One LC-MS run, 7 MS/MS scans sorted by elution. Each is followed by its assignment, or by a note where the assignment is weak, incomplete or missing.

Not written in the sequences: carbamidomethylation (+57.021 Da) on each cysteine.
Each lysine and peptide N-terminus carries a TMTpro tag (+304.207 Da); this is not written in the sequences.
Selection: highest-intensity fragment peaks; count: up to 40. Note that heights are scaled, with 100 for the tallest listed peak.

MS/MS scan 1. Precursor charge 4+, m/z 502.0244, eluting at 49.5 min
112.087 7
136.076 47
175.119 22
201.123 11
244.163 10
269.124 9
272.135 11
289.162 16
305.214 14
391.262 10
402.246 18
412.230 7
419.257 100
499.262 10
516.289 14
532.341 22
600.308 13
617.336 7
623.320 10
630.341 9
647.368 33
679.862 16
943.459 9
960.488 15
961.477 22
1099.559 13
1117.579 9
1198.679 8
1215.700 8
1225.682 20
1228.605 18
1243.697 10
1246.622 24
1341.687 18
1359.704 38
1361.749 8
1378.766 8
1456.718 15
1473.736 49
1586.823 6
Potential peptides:
#1 NLDIERPT[Dehydrated]YTNLNR (confidence 80%)
#2 NLDIE[Dehydrated]RPTYTNLNR (confidence 5%)
Fragment ions (top candidate):
imm. R-NH3 112.087
imm. Y 136.076
y1 175.119
y2-NH3 272.135
y2 289.162
intact tag 305.214
a1 391.262
y3 402.246
b1 419.257
y4-NH3 499.262
y4 516.289
b2 532.341
y5-NH3 600.308
y5 617.336
y10^2 623.320
b3-NH3 630.341
b3 647.368
y11^2 679.862
y8-NH3 943.459
y8 960.488
y9-NH3 1099.559
b8 1225.682
y10-NH3 1228.605
y11-NH3 1341.687
y12-NH3 1456.718
y12 1473.736
y13 1586.823

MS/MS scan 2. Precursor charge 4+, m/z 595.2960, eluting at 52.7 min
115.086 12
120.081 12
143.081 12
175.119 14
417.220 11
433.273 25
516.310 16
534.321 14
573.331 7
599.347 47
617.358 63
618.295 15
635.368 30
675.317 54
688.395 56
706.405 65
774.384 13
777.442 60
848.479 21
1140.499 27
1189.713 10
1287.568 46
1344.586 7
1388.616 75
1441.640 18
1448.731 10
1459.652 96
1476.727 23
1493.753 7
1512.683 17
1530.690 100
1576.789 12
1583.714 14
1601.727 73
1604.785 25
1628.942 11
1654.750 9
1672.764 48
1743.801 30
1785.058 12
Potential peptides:
#1 QTTAAAAATFSEQVGGGSGGAGR + a sodium ion in place of a proton (+21.982 Da) (site open) (confidence 90%)
Taxon: Rattus norvegicus
Fragment ions:
internal-AA-CO 115.086
imm. F 120.081
internal-AA 143.081
y1 175.119
y5 417.220
b1 433.273
b2-H2O 516.310
b2 534.321
b3-H2O 617.358
y8 618.295
b3 635.368
y9 675.317
b4-H2O 688.395
b4 706.405
y10 774.384
b5 777.442
b6 848.479
y13 1140.499
y14 1287.568
y15 1388.616
y16-H2O 1441.640
a12 1448.731
y16 1459.652
b12 1476.727
y17-H2O 1512.683
y17 1530.690
a13 1576.789
y18-H2O 1583.714
y18 1601.727
b13 1604.785
y19-H2O 1654.750
y19 1672.764
y20 1743.801

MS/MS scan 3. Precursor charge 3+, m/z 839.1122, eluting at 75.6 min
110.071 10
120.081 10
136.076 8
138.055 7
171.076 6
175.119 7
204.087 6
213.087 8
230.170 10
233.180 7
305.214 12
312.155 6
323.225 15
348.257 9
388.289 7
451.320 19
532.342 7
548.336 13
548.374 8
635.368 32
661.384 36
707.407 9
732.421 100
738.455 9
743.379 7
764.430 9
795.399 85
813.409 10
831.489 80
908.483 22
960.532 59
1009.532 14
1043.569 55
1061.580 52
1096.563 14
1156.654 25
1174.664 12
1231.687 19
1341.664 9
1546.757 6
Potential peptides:
#1 NLEAVETLGSTSTICSD[Dehydrated]K (confidence 85%)
Mods: dehydration on D17
Chemical formula: C94[13C]14H181N23[15N]4O38S
Precursor mass error: +0.6 ppm
Share of listed intensity explained: 79%
Fragment ions:
intact tag 305.214
y1 451.320
b2 532.342
y2 548.336
y3 635.368
b3 661.384
b4 732.421
y4 795.399
b5 831.489
y5 908.483
b6 960.532
y6 1009.532
b7-H2O 1043.569
b7 1061.580
y7 1096.563
b8-H2O 1156.654
b8 1174.664
b9 1231.687
y10 1341.664

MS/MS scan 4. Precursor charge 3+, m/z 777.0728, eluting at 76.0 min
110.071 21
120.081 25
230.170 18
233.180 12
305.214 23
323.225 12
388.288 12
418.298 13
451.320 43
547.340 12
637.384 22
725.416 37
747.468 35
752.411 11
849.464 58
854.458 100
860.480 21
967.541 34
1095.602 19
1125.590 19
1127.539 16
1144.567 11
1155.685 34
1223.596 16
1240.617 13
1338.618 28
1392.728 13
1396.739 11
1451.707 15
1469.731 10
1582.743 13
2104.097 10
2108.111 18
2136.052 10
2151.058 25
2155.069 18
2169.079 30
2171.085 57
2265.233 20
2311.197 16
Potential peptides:
#1 LEQGQPIDDLMPAQK + a calcium ion in place of two protons (+37.947 Da) (site open) (confidence 90%)
Taxon: Rattus norvegicus
Fragment ions:
intact tag 305.214
b1 418.298
y1 451.320
b2 547.340
y4 747.468
b5 860.480
y7-NH3 1127.539
y7 1144.567
b9 1338.618
b10 1451.707
y10 1469.731
b11 1582.743

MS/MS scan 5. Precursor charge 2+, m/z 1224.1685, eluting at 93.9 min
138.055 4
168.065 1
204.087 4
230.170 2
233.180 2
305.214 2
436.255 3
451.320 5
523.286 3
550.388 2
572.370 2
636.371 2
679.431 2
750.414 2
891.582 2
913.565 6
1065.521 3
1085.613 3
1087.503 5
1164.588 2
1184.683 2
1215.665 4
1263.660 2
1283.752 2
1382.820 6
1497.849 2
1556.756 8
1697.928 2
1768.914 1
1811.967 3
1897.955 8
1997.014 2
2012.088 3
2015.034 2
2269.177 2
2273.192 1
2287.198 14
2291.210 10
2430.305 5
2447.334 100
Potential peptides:
#1 MSINAEDVVVGDLVEVK plus a sodium ion in place of a proton (+21.982 Da), site not determined (confidence 90%)
Taxon: Rattus norvegicus
Fragment ions:
intact tag 305.214
b1 436.255
y1 451.320
b2 523.286
y2 550.388
b3 636.371
y3 679.431
b4 750.414
y5 891.582
b7 1065.521
y7 1085.613
b8 1164.588
y8 1184.683
precursor-NH3^2 1215.665
b9 1263.660
y9 1283.752
y10 1382.820
y11 1497.849
b12 1556.756
y13 1697.928
b14 1768.914
y14 1811.967
b15 1897.955
b16 1997.014
y16 2012.088
precursor 2447.334

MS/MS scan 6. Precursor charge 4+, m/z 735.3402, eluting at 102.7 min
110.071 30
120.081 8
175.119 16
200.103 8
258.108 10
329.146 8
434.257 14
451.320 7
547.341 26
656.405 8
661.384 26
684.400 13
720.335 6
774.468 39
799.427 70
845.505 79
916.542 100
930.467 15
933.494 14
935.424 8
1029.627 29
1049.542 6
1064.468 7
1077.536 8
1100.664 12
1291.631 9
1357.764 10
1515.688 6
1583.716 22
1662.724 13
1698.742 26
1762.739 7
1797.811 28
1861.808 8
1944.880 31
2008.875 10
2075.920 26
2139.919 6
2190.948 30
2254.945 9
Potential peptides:
#1 ELHDMFVDMAM[Oxidation]LVESQGEMIDR, carrying a sodium ion in place of a proton (+21.982 Da) at an undetermined site (confidence 80%)
#2 ELHDMFVDM[Oxidation]AMLVESQGEMIDR with a sodium ion in place of a proton (+21.982 Da) (unlocalised) (confidence 10%)
Taxon: Rattus norvegicus
Fragment ions (top candidate):
imm. H 110.071
imm. F 120.081
y1 175.119
b1 434.257
b2 547.341
a3 656.405
b3 684.400
y6 720.335
b4 799.427
b5 930.467
y8 935.424
a6 1049.542
y9 1064.468
b6 1077.536
b10 1515.688
b11 1662.724
y15-CH4SO 1698.742
y15 1762.739
y16-CH4SO 1797.811
y16 1861.808
y17-CH4SO 1944.880
y17 2008.875
y18-CH4SO 2075.920
y18 2139.919
y19-CH4SO 2190.948
y19 2254.945

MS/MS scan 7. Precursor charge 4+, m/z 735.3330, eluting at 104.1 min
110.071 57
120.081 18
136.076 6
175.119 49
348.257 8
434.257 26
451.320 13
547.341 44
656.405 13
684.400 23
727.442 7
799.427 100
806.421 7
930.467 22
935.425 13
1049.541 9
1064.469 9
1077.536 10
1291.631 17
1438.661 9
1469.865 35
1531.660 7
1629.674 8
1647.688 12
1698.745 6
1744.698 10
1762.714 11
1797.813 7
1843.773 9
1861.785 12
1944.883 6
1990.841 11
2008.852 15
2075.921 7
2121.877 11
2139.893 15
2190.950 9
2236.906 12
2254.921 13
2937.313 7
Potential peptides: no peptide assigned

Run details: Material from Rattus norvegicus was analysed. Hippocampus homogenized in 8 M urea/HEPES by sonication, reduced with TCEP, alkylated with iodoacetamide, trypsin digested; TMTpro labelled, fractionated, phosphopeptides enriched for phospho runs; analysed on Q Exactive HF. Experimental condition: material: hippocampus; time: aged (70 weeks old at start); tmt mix: ethanol gavage and water gavage rats; fraction: 22. Proteins were proteolysed with trypsin. Acquisition was done on Q Exactive HF.